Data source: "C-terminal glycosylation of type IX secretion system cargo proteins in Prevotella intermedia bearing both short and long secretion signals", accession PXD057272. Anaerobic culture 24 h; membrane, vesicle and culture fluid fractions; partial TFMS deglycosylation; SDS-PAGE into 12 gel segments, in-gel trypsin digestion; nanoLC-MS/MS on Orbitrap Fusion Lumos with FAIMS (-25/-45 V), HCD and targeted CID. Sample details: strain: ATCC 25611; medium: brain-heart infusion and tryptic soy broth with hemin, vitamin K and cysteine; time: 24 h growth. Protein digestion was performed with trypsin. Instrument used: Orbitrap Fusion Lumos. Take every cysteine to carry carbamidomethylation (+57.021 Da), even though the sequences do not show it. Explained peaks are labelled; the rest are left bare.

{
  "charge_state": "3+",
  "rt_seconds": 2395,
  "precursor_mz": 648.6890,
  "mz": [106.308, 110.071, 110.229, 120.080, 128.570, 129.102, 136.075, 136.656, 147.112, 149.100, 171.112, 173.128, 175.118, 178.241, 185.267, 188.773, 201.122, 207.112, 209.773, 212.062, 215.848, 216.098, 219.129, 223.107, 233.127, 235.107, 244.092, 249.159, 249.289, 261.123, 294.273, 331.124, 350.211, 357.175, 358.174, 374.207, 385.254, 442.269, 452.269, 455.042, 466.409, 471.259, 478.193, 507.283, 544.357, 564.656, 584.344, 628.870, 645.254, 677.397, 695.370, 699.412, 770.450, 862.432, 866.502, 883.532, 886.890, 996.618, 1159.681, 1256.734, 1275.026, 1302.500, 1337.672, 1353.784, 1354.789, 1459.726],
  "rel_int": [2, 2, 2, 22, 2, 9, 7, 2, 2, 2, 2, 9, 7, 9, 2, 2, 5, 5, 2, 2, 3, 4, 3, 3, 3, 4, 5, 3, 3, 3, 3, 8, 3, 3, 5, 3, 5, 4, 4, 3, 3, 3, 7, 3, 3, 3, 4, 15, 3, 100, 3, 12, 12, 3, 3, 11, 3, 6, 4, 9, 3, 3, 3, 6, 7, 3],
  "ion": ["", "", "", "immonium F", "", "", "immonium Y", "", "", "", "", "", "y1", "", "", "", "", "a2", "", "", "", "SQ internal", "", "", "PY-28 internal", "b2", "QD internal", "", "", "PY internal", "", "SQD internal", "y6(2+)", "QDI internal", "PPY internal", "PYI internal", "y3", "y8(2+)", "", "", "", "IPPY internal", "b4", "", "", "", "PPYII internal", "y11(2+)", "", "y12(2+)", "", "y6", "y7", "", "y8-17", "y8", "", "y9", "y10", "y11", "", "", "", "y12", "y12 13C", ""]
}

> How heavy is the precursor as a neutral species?
1943.045 Da, obtained as 3 × (m/z − 1.00728).

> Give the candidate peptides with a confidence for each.
FSQDIPPYIIAGKEPIR - 99%

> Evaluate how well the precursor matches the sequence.
The theoretical value, m/z 648.6912, yields a relative error of -3.3 ppm.